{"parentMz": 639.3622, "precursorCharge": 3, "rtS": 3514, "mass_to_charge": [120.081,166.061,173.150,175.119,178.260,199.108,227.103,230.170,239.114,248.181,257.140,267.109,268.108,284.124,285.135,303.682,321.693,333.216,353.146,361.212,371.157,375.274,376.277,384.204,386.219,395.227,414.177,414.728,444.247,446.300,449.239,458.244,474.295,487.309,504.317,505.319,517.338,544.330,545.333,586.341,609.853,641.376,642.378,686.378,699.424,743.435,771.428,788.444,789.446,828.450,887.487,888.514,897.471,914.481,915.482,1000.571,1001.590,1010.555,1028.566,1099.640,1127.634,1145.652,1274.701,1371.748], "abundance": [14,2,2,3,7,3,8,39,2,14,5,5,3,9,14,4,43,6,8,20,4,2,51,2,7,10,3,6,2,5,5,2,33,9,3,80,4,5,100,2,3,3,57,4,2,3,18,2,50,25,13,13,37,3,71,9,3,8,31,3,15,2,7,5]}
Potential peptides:
1) (+229.16)-MIAPEGSLVFHEK(+229.16) 99%
Formula: C82[13C]8H144N18[15N]2O23S
Calculated mass: 1915.0643 Da
Precursor mass error: +0.2 ppm
Bond coverage: 11 of 12
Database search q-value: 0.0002
Residues whose order the peaks leave open: P4-E5
Peak identities: imm(F) = 120.08 | int(PE-28) = 199.11 | int(PE) = 227.10 | cleaved tag = 230.17 | int(HE-28) = 239.11 | int(FH-28) = 257.14 | int(HE) = 267.11 | int(PEG) = 284.12 | int(FH) = 285.14 | y3^2 = 321.69 | a1 = 333.22 | b1 = 361.21 | int(PEGS) = 371.16 | y1 = 376.28 | int(VFH) = 384.20 | y4-18^2 = 386.22 | y4^2 = 395.23 | int(FHE) = 414.18 | a2 = 446.30 | b2 = 474.30 | y2-18 = 487.31 | y2 = 505.32 | a3 = 517.34 | b3 = 545.33 | y10^2 = 686.38 | a5 = 743.44 | b5 = 771.43 | y4 = 789.45 | b6 = 828.45 | a7 = 887.49 | y5 = 888.51 | b7-18 = 897.47 | b7 = 915.48 | a8 = 1000.57 | y6 = 1001.59 | b8-18 = 1010.56 | b8 = 1028.57 | a9 = 1099.64 | b9 = 1127.63 | y8 = 1145.65 | b10 = 1274.70 | y10 = 1371.75

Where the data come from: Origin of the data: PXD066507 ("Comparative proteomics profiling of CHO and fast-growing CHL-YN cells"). Material from Cricetulus griseus was analysed. Recorded for this sample: tmt channels: CHO-K1-IgG cells, CHL-YN-IgG cells, lung tissue (triplicates); fraction: 12. Protease used: trypsin. Fragmentation by HCD; spectra measured on Orbitrap Fusion Lumos.